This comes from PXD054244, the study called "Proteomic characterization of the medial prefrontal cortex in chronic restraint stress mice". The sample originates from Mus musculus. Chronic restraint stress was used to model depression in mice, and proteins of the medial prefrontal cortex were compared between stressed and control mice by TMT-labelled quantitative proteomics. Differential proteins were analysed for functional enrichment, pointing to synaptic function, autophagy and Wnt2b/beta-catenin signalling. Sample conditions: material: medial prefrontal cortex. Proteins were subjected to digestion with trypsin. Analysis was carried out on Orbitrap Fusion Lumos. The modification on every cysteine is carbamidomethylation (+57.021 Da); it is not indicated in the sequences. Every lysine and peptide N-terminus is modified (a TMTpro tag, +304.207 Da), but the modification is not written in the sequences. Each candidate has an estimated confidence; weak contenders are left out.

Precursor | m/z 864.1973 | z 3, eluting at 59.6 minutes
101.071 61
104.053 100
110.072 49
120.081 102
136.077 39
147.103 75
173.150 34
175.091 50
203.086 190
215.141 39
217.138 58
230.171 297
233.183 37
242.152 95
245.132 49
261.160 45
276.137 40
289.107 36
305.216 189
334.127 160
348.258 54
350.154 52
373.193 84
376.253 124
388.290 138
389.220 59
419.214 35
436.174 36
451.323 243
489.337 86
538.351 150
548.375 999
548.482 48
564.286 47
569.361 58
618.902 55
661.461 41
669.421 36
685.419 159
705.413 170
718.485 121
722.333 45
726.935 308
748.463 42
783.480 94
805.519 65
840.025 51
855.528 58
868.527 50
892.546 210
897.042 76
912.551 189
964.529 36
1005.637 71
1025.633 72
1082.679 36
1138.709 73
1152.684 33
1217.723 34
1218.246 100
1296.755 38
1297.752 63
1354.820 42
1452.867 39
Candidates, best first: {"ALTDKVTDLLGGLFSK": 0.99}
Mods: only the fixed ones | Precursor error: +5.3 ppm | Cleavages seen: 14 of 15 | Protein match: Mitochondrial import inner membrane translocase subunit TIM44 (Timm44, O35857) | Protein positions: 278-293 | Organism: Mus musculus | Observed mass: 2589.570 Da
Annotated peaks:
- F immonium, 120.08
- intact tag, 305.22
- a1, 348.26
- b1, 376.25
- y1, 451.32
- b2, 489.34
- y2, 538.35
- b5++, 569.36
- b6++, 618.90
- b7++, 669.42
- y3, 685.42
- b4, 705.41
- b8++, 726.94
- b9++, 783.48
- b10++, 840.03
- y5, 855.53
- b11++, 868.53
- b12++, 897.04
- y6, 912.55
- y7, 1025.63
- y8, 1138.71
- b8, 1452.87